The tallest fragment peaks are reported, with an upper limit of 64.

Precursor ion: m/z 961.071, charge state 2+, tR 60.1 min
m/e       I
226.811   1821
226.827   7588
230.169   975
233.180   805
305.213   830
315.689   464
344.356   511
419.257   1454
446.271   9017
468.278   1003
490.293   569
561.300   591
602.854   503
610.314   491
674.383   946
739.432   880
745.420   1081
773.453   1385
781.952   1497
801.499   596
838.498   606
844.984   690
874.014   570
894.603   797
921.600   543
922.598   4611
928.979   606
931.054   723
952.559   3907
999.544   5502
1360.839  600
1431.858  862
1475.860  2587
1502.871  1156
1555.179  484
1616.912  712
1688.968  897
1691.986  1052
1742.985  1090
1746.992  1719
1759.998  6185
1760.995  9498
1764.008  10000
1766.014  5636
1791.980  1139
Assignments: 446.271 [y4], 999.544 [y9], 922.598 [b3], 952.559 [p-NH3++], 1475.860 [b8], 1746.992 [b11], 781.952 [b9++], 419.257 [b1], 773.453 [y7], 1502.871 [y11], 674.383 [y6], 1431.858 [y10], 305.213 [tag ion], 894.603 [a3], 838.498 [b10++], 1360.839 [b7], 561.300 [y5], 874.014 [b11++], 490.293 [b2]
Putative IDs:
- [TMTpro]-NAK[TMTpro]PEVLDSIAR (99%)
Share of listed intensity explained: 41%
Species: Bdellovibrio bacteriovorus
Observed mass: 1920.127 Da
Stretches of unproven order: P4-E5

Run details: The sample was obtained from Bdellovibrio bacteriovorus HD100. Conditions of this sample: strain: HD100 and K-12 MG1655; material: cell pellet; genotype: wild type; medium: Ca/HEPES buffer. The peptides result from digestion with trypsin. Measured on Orbitrap Fusion Lumos.